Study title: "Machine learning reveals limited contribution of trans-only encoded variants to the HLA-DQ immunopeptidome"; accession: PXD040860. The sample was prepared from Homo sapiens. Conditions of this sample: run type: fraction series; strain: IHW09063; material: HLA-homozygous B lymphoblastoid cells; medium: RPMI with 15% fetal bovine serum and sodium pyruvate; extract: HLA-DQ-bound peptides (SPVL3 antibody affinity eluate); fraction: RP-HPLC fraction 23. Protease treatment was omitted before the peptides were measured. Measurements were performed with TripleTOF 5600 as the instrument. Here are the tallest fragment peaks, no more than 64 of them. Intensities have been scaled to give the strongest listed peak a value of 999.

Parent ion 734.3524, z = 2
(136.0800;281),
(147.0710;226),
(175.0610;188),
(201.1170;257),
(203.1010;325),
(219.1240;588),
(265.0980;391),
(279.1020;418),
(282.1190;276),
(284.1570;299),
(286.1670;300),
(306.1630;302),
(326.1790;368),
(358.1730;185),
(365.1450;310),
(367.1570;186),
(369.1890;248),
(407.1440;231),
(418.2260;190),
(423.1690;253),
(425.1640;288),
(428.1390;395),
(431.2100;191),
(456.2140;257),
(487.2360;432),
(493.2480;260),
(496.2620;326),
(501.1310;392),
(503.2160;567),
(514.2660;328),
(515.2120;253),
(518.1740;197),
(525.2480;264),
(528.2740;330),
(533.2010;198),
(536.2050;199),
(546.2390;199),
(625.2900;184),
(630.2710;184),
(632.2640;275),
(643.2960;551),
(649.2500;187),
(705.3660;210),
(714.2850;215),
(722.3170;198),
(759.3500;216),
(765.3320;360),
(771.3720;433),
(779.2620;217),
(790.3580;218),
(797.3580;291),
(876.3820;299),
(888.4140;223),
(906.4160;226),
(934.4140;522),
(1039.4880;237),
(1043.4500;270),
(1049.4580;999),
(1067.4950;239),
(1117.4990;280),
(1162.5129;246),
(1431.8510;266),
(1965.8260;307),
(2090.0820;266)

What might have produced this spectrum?
DPSTLEQYDLSSL
Probability: 98%

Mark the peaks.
{"b9": 1049.4580, "b6": 643.2960, "b8": 934.4140, "b7": 771.3720, "internal-PSTLE": 528.2740, "b5": 514.2660, "y3": 306.1630, "b3-H2O": 282.1190, "y2-H2O": 201.1170, "b10": 1162.5129, "y9": 1067.4950, "a8": 906.4160, "internal-EQYD": 536.2050, "internal-STLE": 431.2100, "b6-H2O": 625.2900}

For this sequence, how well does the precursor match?
Theory gives m/z 734.3461; the error is then +8.6 ppm.

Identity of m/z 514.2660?
The annotation at m/z 514.2660 is b5, which stands for the first 5 residues (DPSTL), charge 1+.

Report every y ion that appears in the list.
y3 and y9.

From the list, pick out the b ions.
b5, b6, b7, b8, b9 and b10.